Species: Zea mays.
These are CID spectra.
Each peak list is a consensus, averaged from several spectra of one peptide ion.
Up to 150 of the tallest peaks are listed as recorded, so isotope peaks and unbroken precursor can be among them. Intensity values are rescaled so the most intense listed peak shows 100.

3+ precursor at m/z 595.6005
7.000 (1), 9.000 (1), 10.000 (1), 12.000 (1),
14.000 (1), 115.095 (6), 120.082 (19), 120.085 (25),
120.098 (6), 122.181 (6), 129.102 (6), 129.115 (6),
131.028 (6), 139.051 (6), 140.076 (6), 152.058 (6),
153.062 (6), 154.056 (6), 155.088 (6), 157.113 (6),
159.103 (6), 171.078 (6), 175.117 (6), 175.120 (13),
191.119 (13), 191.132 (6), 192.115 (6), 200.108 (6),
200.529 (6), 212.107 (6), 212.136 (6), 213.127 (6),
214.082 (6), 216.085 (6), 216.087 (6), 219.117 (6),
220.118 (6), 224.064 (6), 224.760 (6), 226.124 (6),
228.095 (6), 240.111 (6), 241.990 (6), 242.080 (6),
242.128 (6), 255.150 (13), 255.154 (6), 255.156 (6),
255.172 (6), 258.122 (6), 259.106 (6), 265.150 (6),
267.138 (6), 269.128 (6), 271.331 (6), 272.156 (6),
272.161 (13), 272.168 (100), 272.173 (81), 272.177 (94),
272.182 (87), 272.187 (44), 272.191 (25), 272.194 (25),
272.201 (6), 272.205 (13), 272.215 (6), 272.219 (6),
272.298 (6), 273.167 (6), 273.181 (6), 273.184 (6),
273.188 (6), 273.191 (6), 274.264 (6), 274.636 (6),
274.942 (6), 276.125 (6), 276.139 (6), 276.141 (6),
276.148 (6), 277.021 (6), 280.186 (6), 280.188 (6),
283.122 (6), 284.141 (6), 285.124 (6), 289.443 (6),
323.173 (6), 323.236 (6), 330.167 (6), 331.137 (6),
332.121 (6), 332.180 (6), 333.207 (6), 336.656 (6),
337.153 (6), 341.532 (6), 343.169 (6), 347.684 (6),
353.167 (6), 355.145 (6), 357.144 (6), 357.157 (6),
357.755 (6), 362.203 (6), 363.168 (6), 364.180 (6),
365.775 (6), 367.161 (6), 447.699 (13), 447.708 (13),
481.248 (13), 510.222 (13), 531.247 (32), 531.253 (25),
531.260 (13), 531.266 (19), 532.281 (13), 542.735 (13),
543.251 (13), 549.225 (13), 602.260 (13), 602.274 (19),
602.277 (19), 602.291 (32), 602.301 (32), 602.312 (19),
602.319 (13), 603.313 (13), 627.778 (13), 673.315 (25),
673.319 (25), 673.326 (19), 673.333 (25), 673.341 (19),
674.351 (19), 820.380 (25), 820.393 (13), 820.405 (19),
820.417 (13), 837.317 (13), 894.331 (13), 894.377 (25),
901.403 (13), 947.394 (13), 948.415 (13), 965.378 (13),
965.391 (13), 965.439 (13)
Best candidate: M[Oxidation]KDGTSSGGGAFAAGSDPR - near certain, 99%
Modified residues: oxidation on M1 | Elemental formula: C71H113N23O29S | Backbone bonds with an ion: 10 of 18 | Order taken from the database: M1-K2, D3-T5, S6-G9, G15-D17
Assigned peaks:
mz,ion
120.082,imm F
129.115,imm R
175.120,y1
200.108,internal AAG
212.136,b2-CH4SO
216.085,b4-NH3²⁺
255.150,y2-NH3
258.122,b2-H2O
259.106,b2-NH3
272.173,y2
276.139,b2
357.144,internal GSDP
363.168,a3
447.699,b10²⁺
531.253,y5
549.225,b5
602.291,y6
627.778,b14²⁺
673.326,y7
820.393,y8
837.317,b9
894.377,b10
901.403,b11-CH4SO
947.394,b11-H2O
965.391,b11